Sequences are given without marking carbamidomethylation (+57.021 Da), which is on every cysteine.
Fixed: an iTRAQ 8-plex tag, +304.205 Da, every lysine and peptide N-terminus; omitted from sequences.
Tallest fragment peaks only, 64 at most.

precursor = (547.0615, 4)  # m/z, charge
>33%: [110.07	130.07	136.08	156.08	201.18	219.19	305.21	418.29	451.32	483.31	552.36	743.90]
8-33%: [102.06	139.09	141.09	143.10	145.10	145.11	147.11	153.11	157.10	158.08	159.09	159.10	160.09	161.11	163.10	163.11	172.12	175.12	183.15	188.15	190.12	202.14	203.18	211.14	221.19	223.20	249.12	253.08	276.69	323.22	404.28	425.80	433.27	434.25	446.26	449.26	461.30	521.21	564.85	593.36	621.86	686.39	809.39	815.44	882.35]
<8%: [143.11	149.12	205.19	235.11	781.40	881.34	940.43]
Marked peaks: 102.06 is imm E, 136.08 is imm Y, 276.69 is y2(2+), 305.21 is whole tag, 418.29 is b1, 425.80 is b2(2+), 451.32 is y1, 483.31 is b3(2+), 552.36 is y2, 564.85 is b4(2+), 593.36 is b5(2+), 621.86 is b6(2+), 686.39 is b7(2+), 743.90 is b8(2+)
Possible identities:
- IKDYGGEDFTK, probability 99%
Formula: C78[13C]21H157N22[15N]3O29
Explained intensity: 34%
Cleavages seen: 10 of 10
Source protein: DNA topoisomerase 2 (C7M84_004026, A0A3R7MIC9)
Residues: 208-218
Taxon: Penaeus vannamei
Neutral mass: 2184.217 Da
Order not fixed by the main ion series: none

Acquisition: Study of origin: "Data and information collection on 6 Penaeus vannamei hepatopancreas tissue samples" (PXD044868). The biological source of the sample is Penaeus vannamei. Sample conditions: material: hepatopancreas; treatment: white spot syndrome virus infection; time: 12 h post infection. The proteins had been digested by trypsin. Acquisition instrument: Q Exactive HF.